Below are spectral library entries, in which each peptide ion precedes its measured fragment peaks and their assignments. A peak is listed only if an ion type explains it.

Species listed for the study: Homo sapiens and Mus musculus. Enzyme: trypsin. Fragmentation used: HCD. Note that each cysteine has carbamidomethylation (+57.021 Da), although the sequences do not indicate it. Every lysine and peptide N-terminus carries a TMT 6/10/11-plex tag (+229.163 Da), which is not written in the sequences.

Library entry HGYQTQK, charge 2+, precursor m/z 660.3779
110.071 4 H immonium
230.169 100 whole tag
339.233 11 a_1
367.228 32 b_1
376.275 20 y_1
424.250 12 b_2
504.332 10 y_2
559.321 8 a_3
587.315 14 b_3
605.378 20 y_3
715.370 15 b_4
733.436 13 y_4
896.504 11 y_5
953.522 43 y_6
Certainty: 99%

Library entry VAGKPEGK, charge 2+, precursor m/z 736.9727
230.169 100 whole tag
301.243 17 a_1
329.239 23 b_1
376.274 9 y_1
400.274 7 b_2
407.779 5 b_4^2
433.297 16 y_2
457.298 6 b_3
537.339 4 y_6^2
572.854 5 y_7^2
659.396 45 y_4
786.565 18 a_4
814.556 25 b_4
1073.674 5 y_6
1144.710 21 y_7
Certainty: 99%

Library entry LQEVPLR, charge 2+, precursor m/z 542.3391
175.119 83 y_1
183.149 16 internal PL-CO
211.144 11 internal PL
230.170 81 whole tag
315.259 19 a_1
343.254 29 b_1
368.229 51 y_3-NH3
385.256 23 y_3
471.313 28 b_2
484.325 36 y_4
572.361 17 a_3
600.356 100 b_3
613.365 9 y_5
671.430 15 a_4
699.424 73 b_4
741.426 25 y_6
796.475 10 b_5
Certainty: 99%

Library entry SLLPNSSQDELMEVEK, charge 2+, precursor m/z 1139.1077
212.102 6 internal PN
230.169 62 whole tag
289.208 5 a_1
317.201 44 b_1
376.274 37 y_1
402.290 32 a_2
412.276 8 b_2-H2O
430.285 100 b_2
505.318 21 y_2
515.374 20 a_3
543.369 85 b_3
604.386 23 y_3
629.253 8 internal PNSSQD
733.428 21 y_4
754.458 6 b_5
864.465 19 y_5
977.546 12 y_6
1106.588 15 y_7
1130.093 9 precursor-H2O^2
1171.612 9 b_9
1221.635 7 y_8
1300.671 6 b_10
1436.721 5 y_10
1523.725 7 y_11
1673.825 5 b_13
1734.828 34 y_13
Certainty: 99%